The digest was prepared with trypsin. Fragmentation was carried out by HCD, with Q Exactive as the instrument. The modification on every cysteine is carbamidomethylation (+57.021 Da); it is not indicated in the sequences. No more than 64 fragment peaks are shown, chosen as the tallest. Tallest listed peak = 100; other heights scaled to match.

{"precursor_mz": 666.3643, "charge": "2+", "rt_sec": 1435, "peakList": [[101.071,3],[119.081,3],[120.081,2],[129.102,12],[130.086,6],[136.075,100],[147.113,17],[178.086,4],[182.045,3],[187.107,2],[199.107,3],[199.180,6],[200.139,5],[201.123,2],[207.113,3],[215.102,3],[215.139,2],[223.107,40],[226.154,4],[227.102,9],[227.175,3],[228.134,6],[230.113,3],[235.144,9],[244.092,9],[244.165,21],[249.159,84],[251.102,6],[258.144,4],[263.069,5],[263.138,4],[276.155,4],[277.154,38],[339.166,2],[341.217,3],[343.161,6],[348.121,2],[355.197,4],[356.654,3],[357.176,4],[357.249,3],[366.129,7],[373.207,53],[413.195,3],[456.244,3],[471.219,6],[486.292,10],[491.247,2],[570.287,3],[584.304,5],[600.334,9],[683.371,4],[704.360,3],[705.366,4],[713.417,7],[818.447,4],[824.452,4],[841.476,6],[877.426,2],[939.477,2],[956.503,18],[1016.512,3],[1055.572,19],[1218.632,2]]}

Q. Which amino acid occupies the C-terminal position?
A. Lysine, symbol K.

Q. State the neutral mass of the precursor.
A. Multiplying (m/z − 1.00728) by 2 gives a neutral mass of 1330.714 Da.

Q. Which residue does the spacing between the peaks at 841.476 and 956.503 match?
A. The match is aspartate (D): gap 115.027, residue mass 115.027.

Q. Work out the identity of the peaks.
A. 147.113 = y1, 276.155 = y2, 373.207 = y3, 486.292 = y4, 600.334 = y5, 713.417 = y6, 841.476 = y7, 956.503 = y8, 1055.572 = y9, 1218.632 = y10, 277.154 = b2, 491.247 = b4, 129.102 = y1-H2O, 130.086 = y1-NH3, 258.144 = y2-H2O, 355.197 = y3-H2O, 824.452 = y7-NH3, 939.477 = y8-NH3, 249.159 = a2, 187.107 = int(VD-CO), 199.107 = int(PE-CO), 200.139 = int(LN-CO), 215.102 = int(VD), 227.102 = int(PE), 228.134 = int(LN), 235.144 = int(YV-CO), 244.092 = int(DQ), 263.138 = int(YV), 341.217 = int(LNL), 343.161 = int(VDQ), 357.176 = int(DQL), 456.244 = int(VDQL), 471.219 = int(DQLN), 101.071 = imm. Q, 136.075 = imm. Y

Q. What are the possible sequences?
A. LYVDQLNLPEK
Reliability: high

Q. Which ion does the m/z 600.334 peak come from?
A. That peak, m/z 600.334, is y5: the last 5 residues (NLPEK), charge 1+.

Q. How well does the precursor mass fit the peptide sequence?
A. The calculated m/z comes out at 666.3639, for an error of +0.6 ppm.

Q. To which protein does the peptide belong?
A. 5,10-methenyltetrahydromethanopterin hydrogenase (HmdII, Q9P9H7, Methanothermobacter thermautotrophicus), residues 16 to 26; number of other genes with the same peptide: 2.